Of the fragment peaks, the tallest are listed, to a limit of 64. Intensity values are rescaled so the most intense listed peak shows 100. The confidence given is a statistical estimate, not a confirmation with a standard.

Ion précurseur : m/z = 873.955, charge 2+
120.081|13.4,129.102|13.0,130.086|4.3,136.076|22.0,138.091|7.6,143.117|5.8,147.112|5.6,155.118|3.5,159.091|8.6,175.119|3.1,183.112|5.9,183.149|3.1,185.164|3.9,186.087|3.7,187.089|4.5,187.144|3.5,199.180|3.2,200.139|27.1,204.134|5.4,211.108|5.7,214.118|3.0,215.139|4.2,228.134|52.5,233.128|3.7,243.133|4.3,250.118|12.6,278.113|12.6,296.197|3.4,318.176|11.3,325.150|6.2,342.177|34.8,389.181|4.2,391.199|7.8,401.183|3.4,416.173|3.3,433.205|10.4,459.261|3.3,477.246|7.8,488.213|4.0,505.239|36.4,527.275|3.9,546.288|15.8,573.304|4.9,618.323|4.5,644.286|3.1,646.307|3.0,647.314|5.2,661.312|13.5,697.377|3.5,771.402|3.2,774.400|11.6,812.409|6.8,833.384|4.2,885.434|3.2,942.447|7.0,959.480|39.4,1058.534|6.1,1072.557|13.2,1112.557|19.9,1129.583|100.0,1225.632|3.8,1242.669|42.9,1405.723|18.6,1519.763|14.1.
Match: NLNYIGLGQLDLD[Carbamidomethyl]NK
Assignment confidence: 35%
Annotated peaks:
* 147.112 = y1 +K
* 433.205 = y3 +D[Carbamidomethyl]N
* 546.288 = y4 +L
* 661.312 = y5 +D
* 774.400 = y6 +L
* 959.480 = y8 +GQ
* 1072.557 = y9 +L
* 1129.583 = y10 +G
* 1242.669 = y11 +I
* 1405.723 = y12 +Y
* 1519.763 = y13 +N
* 228.134 = b2 +NL
* 342.177 = b3 +N
* 505.239 = b4 +Y
* 618.323 = b5 +I
* 129.102 = y1-H2O
* 130.086 = y1-NH3
* 416.173 = y3-NH3
* 644.286 = y5-NH3
* 885.434 = y7-NH3
* 942.447 = y8-NH3
* 1112.557 = y10-NH3
* 1225.632 = y11-NH3
* 211.108 = b2-NH3
* 325.150 = b3-NH3
* 488.213 = b4-NH3
* 771.402 = b7-NH3
* 200.139 = a2
* 477.246 = a4
* 186.087 = internal-GQ
* 250.118 = internal-NY-CO
* 278.113 = internal-NY
* 391.199 = internal-LNY
* 136.076 = Y immonium

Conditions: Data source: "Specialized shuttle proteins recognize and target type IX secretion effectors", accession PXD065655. The specimen is from Flavobacterium johnsoniae. Sample details: strain: CJ1827 (streptomycin-resistant derivative of ATCC 17061); material: cell lysate; medium: Casitone Yeast Extract (CYE); extract: anti-GFP co-immunoprecipitation after DSSO cross-linking. Proteins were digested with trypsin. MS instrument: Q Exactive Plus. Fragment peaks have been charge-reduced to 1+ wherever their charge could be determined.